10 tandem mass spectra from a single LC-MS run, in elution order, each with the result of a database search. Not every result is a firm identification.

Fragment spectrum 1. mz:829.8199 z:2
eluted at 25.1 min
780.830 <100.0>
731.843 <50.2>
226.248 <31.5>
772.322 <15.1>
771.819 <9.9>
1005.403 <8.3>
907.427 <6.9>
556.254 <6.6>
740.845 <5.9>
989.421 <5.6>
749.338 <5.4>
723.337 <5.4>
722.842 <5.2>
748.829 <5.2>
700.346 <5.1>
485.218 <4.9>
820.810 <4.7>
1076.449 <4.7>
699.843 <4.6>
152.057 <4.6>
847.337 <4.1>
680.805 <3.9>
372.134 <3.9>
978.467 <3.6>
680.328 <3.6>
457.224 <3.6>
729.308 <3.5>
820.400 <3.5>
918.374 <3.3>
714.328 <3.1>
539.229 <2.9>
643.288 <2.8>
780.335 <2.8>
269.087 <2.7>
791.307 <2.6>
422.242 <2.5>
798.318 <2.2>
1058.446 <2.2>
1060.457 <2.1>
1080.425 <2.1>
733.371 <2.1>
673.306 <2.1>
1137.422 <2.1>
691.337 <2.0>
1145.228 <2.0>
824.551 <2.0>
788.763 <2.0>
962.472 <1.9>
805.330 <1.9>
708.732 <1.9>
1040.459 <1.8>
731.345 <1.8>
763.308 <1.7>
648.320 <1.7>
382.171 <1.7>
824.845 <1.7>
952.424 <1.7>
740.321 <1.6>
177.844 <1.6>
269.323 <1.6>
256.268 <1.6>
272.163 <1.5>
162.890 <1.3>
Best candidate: MS(ph)GNLASAGSNS(ph)M(ox)KK (confidence 55%) / MS(ph)GNLASAGS(ph)NSM(ox)KK (confidence 40%)
Species: Arabidopsis thaliana
Explained peaks for the first candidate:
422.24 → y3
847.34 → y7
918.37 → y8
1005.40 → y9
1076.45 → y10
680.81 → y13^2
820.40 → y8-H3PO4
907.43 → y9-H3PO4
978.47 → y10-H3PO4
1058.45 → y10-H2O
372.13 → b4-H3PO4
485.22 → b5-H3PO4
556.25 → b6-H3PO4
643.29 → b7-H3PO4
714.33 → b8-H3PO4
780.83 → prec-H3PO4^2
820.81 → prec-H2O^2

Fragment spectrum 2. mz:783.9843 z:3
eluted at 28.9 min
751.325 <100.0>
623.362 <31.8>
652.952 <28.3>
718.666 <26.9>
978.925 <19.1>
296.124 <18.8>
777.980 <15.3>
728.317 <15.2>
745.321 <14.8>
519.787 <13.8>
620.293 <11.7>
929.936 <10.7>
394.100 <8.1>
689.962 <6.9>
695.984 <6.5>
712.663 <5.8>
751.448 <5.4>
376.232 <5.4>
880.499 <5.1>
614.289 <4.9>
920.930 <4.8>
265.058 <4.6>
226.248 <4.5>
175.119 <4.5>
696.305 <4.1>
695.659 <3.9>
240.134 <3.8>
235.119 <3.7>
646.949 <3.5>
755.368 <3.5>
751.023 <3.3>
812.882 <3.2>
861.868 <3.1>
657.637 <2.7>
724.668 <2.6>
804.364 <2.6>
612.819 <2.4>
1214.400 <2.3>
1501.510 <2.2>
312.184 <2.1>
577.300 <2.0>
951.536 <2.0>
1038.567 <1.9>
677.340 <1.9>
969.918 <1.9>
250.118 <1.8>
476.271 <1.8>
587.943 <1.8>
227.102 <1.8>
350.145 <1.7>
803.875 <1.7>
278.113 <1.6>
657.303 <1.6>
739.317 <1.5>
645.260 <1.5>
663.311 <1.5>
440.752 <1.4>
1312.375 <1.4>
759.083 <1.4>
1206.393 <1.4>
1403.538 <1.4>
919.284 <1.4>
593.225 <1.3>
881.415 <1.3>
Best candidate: S(ph)PEPHDSS(ph)EADSAEKPTHIR (confidence 50%) / S(ph)PEPHDS(ph)SEADSAEKPTHIR (confidence 50%)
Explained peaks for the first candidate:
175.12 → y1
623.36 → y5
312.18 → y5^2
376.23 → y6^2
880.50 → y7
440.75 → y7^2
951.54 → y8
476.27 → y8^2
1038.57 → y9
519.79 → y9^2
577.30 → y10^2
612.82 → y11^2
677.34 → y12^2
861.87 → y15^2
978.93 → y17^2
652.95 → y17^3
728.32 → y19^3
265.06 → b2
394.10 → b3
1312.38 → b11
755.37 → y14-H3PO4^2
812.88 → y15-H3PO4^2
881.42 → y16-H3PO4^2
929.94 → y17-H3PO4^2
969.92 → y17-H2O^2
296.12 → b3-H3PO4
645.26 → b6-H3PO4
1214.40 → b11-H3PO4
1501.51 → b14-H3PO4
751.33 → prec-H3PO4^3
777.98 → prec-H2O^3
227.10 → internal PE
235.12 → internal PH
350.15 → internal PHD

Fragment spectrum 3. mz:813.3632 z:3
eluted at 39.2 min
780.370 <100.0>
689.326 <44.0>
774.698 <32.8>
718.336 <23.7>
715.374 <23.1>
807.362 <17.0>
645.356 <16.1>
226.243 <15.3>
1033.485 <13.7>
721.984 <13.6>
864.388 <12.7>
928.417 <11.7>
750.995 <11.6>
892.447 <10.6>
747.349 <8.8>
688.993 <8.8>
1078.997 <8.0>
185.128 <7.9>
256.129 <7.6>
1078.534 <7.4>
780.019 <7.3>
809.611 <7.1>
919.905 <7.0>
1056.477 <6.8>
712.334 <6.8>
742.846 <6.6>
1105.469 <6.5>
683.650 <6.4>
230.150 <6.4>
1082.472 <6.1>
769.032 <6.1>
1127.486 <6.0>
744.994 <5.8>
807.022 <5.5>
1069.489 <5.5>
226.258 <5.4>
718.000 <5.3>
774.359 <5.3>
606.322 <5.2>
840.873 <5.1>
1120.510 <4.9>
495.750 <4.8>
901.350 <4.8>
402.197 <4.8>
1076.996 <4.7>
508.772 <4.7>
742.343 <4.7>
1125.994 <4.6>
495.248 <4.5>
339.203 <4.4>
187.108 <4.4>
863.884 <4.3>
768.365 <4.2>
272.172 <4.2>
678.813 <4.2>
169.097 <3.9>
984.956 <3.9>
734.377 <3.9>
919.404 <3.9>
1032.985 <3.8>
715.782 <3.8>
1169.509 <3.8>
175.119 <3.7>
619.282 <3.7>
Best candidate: AIDEESLHTS(ph)SGDNEKPAVSSGK (confidence 25%) / AIDEESLHTSS(ph)GDNEKPAVSSGK (confidence 20%) / AIDEESLHT(ph)SSGDNEKPAVSSGK (confidence 10%)
Explained peaks for the first candidate:
645.36 → y7
508.77 → y10^2
840.87 → y16^2
1127.49 → y21^2
185.13 → b2
187.11 → y2-NH3
807.36 → prec-H2O^3

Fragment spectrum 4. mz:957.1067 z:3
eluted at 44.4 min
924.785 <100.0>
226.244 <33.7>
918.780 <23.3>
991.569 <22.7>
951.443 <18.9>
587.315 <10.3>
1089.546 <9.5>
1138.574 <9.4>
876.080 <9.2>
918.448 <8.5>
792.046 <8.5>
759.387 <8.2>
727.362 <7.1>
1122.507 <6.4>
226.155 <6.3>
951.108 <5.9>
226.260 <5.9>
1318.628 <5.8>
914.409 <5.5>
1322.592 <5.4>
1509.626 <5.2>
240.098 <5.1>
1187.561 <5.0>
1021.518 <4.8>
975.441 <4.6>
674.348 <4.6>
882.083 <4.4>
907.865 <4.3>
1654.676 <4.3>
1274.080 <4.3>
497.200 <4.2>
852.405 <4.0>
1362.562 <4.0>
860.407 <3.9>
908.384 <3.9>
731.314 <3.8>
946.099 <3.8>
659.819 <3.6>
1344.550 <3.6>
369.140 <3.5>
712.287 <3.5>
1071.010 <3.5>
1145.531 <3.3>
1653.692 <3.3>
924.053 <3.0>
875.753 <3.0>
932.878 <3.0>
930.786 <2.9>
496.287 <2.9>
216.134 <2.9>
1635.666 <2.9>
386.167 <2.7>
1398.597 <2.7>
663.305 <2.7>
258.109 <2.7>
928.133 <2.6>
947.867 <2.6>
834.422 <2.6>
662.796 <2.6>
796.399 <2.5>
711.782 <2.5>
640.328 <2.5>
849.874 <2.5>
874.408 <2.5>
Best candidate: KPPPPPPHTSSSS(ph)SSPVFDDASPQQSK (confidence 25%) / KPPPPPPHTSSSSSS(ph)PVFDDASPQQSK (confidence 15%) / KPPPPPPHTS(ph)SSSSSPVFDDASPQQSK (confidence 15%) / KPPPPPPHTSS(ph)SSSSPVFDDASPQQSK (confidence 15%)
Explained peaks for the first candidate:
587.32 → y5
674.35 → y6
860.41 → y8
975.44 → y9
1122.51 → y10
1318.63 → y12
659.82 → y12^2
1322.59 → y25^2
914.41 → y26^3
226.16 → b2
874.41 → b17^2
216.13 → y2-H2O
908.38 → y17-H2O^2
640.33 → b13-H3PO4^2
951.11 → prec-H2O^3
951.44 → prec-H2O^3 M+1

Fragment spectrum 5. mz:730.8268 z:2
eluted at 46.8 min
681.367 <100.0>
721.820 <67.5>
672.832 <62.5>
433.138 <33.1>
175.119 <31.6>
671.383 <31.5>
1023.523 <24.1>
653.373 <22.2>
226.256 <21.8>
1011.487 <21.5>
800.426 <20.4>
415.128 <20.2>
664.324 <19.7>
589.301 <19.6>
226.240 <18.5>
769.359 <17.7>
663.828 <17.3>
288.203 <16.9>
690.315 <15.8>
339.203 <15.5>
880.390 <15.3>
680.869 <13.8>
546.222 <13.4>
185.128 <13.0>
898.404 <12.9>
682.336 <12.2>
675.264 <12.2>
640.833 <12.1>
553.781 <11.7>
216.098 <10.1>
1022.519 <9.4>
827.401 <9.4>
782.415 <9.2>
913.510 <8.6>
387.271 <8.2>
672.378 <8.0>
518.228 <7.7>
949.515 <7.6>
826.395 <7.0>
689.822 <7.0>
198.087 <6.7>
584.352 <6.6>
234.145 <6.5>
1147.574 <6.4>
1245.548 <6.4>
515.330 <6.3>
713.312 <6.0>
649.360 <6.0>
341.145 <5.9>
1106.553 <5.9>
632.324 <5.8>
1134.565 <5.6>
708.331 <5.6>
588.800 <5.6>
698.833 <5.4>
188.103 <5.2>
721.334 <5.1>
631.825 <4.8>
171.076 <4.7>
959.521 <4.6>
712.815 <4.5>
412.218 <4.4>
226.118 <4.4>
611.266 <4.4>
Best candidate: QSSM(ox)LESS(ph)QVIR (confidence 98%)
Calculated mass: 1459.6378 Da
Explained peaks:
175.12 → y1
288.20 → y2
387.27 → y3
515.33 → y4
769.36 → y6
898.40 → y7
1011.49 → y8
1245.55 → y10
216.10 → b2
584.35 → y5-H3PO4
664.32 → y5-H2O
671.38 → y6-H3PO4
800.43 → y7-H3PO4
880.39 → y7-H2O
913.51 → y8-H3PO4
1147.57 → y10-H3PO4
198.09 → b2-H2O
433.14 → b4-NH3
546.22 → b5-NH3
675.26 → b6-NH3
188.10 → a2
721.82 → prec-H2O^2

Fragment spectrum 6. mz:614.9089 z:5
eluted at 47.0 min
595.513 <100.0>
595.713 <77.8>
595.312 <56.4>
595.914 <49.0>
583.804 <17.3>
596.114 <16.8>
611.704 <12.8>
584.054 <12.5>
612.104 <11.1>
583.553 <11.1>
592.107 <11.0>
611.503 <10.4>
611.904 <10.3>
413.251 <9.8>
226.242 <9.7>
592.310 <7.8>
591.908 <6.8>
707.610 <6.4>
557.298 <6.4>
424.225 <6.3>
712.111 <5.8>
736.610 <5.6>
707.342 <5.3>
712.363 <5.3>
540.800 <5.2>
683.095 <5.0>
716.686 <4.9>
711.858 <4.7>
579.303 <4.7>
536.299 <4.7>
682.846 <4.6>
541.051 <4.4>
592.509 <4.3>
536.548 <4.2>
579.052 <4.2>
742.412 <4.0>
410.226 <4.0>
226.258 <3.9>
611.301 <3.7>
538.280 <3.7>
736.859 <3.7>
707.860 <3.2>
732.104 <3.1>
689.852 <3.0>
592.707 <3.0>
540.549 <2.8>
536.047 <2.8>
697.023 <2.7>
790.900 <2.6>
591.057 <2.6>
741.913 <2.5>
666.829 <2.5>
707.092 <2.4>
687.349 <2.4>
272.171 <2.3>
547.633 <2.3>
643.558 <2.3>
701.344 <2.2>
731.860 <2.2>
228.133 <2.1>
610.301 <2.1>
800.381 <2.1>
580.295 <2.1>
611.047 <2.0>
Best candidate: KVQEQPHVEQESAFSTRPS(ph)PARPVSAK (confidence 35%) / KVQEQPHVEQESAFS(ph)TRPSPARPVSAK (confidence 10%) / KVQEQPHVEQESAFST(ph)RPSPARPVSAK (confidence 5%)
Explained peaks for the first candidate:
413.25 → y8^2
790.90 → y14^2
580.30 → y16^3
424.23 → b7^2
538.28 → b9^2
666.83 → b11^2
741.91 → y14-H3PO4^2
701.34 → b12-H2O^2
736.86 → b13-H2O^2
595.31 → prec-H3PO4^5
611.30 → prec-H2O^5
611.50 → prec-NH3^5
595.51 → prec-H3PO4^5 M+1
595.71 → prec-H3PO4^5 M+2
595.91 → prec-H3PO4^5 M+3
611.70 → prec-NH3^5 M+1
611.90 → prec-NH3^5 M+2
612.10 → prec-NH3^5 M+3
742.41 → y14-H3PO4^2 M+1

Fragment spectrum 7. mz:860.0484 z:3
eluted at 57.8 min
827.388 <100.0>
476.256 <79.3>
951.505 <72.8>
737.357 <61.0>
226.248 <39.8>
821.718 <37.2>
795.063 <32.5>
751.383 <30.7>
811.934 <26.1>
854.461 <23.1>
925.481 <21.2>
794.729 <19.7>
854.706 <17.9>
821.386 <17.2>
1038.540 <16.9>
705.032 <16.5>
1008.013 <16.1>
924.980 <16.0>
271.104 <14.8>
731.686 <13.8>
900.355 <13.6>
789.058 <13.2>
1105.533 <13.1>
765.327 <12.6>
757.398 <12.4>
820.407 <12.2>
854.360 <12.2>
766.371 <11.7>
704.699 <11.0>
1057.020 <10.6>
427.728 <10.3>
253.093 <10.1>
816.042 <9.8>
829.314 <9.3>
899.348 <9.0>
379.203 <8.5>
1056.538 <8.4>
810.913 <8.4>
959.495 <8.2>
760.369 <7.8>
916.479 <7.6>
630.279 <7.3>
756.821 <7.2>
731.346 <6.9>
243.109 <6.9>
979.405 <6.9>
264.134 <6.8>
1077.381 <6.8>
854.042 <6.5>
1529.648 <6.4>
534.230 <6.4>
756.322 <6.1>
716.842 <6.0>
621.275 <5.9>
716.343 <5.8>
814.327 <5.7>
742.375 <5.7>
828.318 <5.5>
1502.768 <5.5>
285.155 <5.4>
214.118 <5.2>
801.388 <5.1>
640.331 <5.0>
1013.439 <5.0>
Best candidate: NSS(ph)PPS(ph)PLHPAASHSPPPPQPYR (confidence 65%) / NS(ph)SPPS(ph)PLHPAASHSPPPPQPYR (confidence 20%)
Explained peaks for the first candidate:
757.40 → y6
379.20 → y6^2
854.46 → y7
427.73 → y7^2
951.51 → y8
476.26 → y8^2
1038.54 → y9
751.38 → y14^2
924.98 → y17^2
1105.53 → y20^2
737.36 → y20^3
1077.38 → b9
814.33 → b15^2
742.38 → y14-H2O^2
810.91 → y15-H2O^2
959.50 → y18-H3PO4^2
1008.01 → y19-H3PO4^2
1056.54 → y20-H3PO4^2
271.10 → b3-H3PO4
979.41 → b9-H3PO4
1529.65 → b15-H3PO4
765.33 → b15-H3PO4^2
827.39 → prec-H3PO4^3
854.04 → prec-H2O^3
925.48 → y17^2 M+1

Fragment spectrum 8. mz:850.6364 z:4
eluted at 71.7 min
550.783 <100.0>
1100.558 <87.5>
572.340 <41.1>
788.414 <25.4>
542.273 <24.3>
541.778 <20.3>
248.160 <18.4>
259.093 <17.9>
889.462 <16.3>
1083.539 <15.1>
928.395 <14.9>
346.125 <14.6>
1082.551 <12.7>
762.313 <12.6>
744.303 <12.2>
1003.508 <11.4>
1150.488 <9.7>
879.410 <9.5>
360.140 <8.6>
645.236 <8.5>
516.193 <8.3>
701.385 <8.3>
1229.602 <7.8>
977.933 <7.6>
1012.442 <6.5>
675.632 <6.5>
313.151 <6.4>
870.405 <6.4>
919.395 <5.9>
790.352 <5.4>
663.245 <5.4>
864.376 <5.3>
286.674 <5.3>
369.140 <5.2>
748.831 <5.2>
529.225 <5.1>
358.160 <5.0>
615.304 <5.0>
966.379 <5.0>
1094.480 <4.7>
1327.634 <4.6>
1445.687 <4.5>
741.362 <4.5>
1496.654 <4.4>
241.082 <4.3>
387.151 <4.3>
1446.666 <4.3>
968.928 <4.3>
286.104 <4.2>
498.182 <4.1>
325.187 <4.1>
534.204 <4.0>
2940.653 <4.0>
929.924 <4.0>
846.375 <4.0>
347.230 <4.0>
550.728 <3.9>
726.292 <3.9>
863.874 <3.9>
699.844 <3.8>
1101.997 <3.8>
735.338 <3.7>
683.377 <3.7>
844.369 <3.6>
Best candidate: ESSTEEVKPS(ph)ASIATEEVSEEPNTSEPQVTK (confidence 50%) / ESSTEEVKPSAS(ph)IATEEVSEEPNTSEPQVTK (confidence 50%)
Explained peaks for the first candidate:
248.16 → y2
347.23 → y3
572.34 → y5
286.67 → y5^2
701.39 → y6
788.41 → y7
889.46 → y8
1003.51 → y9
1100.56 → y10
550.78 → y10^2
1229.60 → y11
615.30 → y11^2
1445.69 → y13
534.20 → b5
663.25 → b6
762.31 → b7
1496.65 → b14
748.83 → b14^2
863.87 → b16^2
928.40 → b17^2
977.93 → b18^2
1150.49 → b21^2
683.38 → y6-H2O
1082.55 → y10-H2O
1083.54 → y10-NH3
541.78 → y10-H2O^2
542.27 → y10-NH3^2
286.10 → b3-H2O
387.15 → b4-H2O
516.19 → b5-H2O
645.24 → b6-H2O
744.30 → b7-H2O
1327.63 → b13-H3PO4
699.84 → b14-H3PO4^2
790.35 → b15-H2O^2
879.41 → b17-H3PO4^2
919.40 → b17-H2O^2
968.93 → b18-H2O^2
1012.44 → b19-H2O^2
846.38 → prec-NH3^4
241.08 → internal EE-H2O
259.09 → internal EE
313.15 → internal PNT
325.19 → internal PQV
346.13 → internal SEE
358.16 → internal EEV
360.14 → internal TEE
529.23 → internal PNTSE
864.38 → b16^2 M+1

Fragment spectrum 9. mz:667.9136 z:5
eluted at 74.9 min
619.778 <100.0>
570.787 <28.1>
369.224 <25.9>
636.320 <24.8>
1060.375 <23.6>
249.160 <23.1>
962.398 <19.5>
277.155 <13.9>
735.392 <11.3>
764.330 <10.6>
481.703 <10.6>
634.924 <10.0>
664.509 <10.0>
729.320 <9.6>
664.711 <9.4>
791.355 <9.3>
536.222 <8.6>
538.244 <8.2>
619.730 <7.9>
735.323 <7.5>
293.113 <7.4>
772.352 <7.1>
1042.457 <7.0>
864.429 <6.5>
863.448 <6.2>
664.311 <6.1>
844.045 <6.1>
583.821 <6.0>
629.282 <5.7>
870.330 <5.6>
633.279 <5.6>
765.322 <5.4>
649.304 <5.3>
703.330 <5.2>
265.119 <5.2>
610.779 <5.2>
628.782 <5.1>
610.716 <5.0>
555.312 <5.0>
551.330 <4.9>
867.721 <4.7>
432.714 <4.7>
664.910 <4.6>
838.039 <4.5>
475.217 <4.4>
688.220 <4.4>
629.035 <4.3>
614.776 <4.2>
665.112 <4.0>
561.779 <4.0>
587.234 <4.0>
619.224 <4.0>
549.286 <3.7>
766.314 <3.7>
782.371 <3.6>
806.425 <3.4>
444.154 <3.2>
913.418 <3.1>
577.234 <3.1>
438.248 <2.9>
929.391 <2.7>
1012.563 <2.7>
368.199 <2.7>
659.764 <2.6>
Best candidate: KTDGSTTPAYAHGQHHSIFS(ph)PATGAVSDSSLK (confidence 35%) / KTDGSTTPAYAHGQHHSIFSPAT(ph)GAVSDSSLK (confidence 5%) / KTDGSTT(ph)PAYAHGQHHSIFSPATGAVSDSSLK (confidence 5%)
Explained peaks for the first candidate:
549.29 → y5
636.32 → y6
735.39 → y7
368.20 → y7^2
806.43 → y8
863.45 → y9
735.32 → b20^3
791.36 → b22^3
844.05 → b24^3
867.72 → b25^3
664.31 → prec-H2O^5
664.51 → prec-NH3^5
664.71 → prec-NH3^5 M+1
664.91 → prec-NH3^5 M+2
665.11 → prec-NH3^5 M+3

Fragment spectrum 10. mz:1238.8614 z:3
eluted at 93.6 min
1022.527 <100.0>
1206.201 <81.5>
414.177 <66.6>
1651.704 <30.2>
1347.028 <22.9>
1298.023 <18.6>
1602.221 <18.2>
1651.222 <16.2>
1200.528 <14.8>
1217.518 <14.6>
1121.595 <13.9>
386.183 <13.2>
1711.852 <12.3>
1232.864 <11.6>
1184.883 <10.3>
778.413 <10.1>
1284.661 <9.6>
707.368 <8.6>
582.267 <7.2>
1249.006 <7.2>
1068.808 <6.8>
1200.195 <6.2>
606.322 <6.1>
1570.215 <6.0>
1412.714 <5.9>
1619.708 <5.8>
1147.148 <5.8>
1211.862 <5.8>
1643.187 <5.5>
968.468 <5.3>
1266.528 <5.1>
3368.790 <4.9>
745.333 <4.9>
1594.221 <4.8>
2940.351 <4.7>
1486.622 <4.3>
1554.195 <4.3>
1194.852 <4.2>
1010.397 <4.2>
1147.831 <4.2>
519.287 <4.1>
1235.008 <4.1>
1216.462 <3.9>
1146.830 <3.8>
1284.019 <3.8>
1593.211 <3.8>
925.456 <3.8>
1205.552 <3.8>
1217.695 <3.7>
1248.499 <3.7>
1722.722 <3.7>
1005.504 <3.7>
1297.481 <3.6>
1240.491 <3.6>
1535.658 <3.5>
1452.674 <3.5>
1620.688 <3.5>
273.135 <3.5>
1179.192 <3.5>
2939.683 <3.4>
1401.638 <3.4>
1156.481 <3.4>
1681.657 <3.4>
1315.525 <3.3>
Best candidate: (ac)-AYHPAYTETMS(ph)M(ox)GGGSSHGGGQQYVPFATSSGSLR (confidence 45%) / (ac)-AYHPAYTETM(ox)S(ph)MGGGSSHGGGQQYVPFATSSGSLR (confidence 15%) / (ac)-AYHPAYTETM(ox)SMGGGS(ph)SHGGGQQYVPFATSSGSLR (confidence 10%) / (ac)-AYHPAYTET(ph)M(ox)SMGGGSSHGGGQQYVPFATSSGSLR (confidence 5%)
Explained peaks for the first candidate:
519.29 → y5
606.32 → y6
707.37 → y7
778.41 → y8
1022.53 → y10
1121.60 → y11
1284.66 → y12
1412.71 → y13
1711.85 → y17
968.47 → y19^2
414.18 → b3
582.27 → b5
745.33 → b6
1297.48 → b24^2
1347.03 → b25^2
1005.50 → y10-NH3
1205.55 → y25-H3PO4^2
1602.22 → y32-H3PO4^2
1681.66 → b16-H3PO4
1010.40 → b20-H3PO4^2
1248.50 → b24-H3PO4^2
1298.02 → b25-H3PO4^2
386.18 → a3
1206.20 → prec-H3PO4^3
1232.86 → prec-H2O^3
1249.01 → b24-H3PO4^2 M+1

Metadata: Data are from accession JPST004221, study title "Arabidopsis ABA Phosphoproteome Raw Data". Sample organism: Arabidopsis thaliana. Recorded for this sample: strain: Col-0; genotype: wild type; material: root; treatment: abscisic acid (ABA); dose: 50 µM; time: 0 min; extract: phosphopeptide enrichment (HAMMOC). For digestion, trypsin was used. Acquired on Q Exactive with HCD.